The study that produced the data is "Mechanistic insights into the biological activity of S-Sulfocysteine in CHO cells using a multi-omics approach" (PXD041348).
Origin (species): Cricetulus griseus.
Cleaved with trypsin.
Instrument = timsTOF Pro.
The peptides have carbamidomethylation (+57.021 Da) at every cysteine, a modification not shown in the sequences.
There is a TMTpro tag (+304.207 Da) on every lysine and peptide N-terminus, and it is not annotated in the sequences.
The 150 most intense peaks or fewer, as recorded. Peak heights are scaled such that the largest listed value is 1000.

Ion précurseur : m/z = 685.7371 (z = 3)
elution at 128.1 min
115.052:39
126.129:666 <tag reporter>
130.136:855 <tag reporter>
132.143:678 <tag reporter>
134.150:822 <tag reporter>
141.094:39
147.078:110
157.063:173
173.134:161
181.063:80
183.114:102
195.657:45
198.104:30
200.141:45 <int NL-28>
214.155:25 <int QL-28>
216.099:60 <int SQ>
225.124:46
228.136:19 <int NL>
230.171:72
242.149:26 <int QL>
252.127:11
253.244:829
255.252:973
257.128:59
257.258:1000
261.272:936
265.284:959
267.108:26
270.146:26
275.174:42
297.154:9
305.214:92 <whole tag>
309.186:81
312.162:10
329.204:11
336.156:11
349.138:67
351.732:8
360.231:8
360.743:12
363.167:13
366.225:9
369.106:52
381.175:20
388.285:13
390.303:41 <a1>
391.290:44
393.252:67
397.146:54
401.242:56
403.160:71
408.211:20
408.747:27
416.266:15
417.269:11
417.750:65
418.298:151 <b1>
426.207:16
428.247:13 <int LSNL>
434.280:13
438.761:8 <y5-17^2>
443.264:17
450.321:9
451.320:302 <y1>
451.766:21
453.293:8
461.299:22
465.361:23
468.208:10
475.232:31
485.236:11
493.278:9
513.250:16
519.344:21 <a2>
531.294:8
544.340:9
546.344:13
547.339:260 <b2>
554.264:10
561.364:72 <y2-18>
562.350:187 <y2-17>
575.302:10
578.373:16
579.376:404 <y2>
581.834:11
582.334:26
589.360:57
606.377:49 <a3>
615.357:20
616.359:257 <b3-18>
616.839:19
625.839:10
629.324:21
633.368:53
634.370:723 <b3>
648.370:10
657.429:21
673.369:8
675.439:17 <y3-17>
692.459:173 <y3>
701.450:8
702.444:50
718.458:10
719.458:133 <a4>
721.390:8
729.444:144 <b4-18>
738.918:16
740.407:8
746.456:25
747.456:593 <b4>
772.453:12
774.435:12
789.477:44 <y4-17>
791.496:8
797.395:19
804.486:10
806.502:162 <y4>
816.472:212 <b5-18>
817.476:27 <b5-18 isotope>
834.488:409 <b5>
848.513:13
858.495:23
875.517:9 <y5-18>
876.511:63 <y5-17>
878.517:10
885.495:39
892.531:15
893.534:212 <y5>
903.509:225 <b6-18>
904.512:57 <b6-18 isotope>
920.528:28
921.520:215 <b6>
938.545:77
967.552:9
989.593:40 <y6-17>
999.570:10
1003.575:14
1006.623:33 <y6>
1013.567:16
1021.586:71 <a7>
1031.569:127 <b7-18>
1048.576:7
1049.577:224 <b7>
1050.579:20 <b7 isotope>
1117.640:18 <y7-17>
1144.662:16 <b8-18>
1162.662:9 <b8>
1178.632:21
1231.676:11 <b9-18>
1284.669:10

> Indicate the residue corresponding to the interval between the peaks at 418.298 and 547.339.
Here the gap is 129.041, a match for glutamate (E) with its residue mass of 129.043.

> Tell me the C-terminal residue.
K, lysine.

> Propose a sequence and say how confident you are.
IESLSSQLSNLQK
How sure: secure
Other candidates: none found

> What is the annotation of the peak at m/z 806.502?
What appears at m/z 806.502 is y4, namely the last 4 residues (NLQK), charge 1+.

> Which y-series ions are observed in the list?
y1, y2, y3, y4, y5 and y6.

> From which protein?
Lamin-B1 (Lmnb1, A0A8C2QNY5), residues 300 to 312 (not unique: other genes encoding it, 2).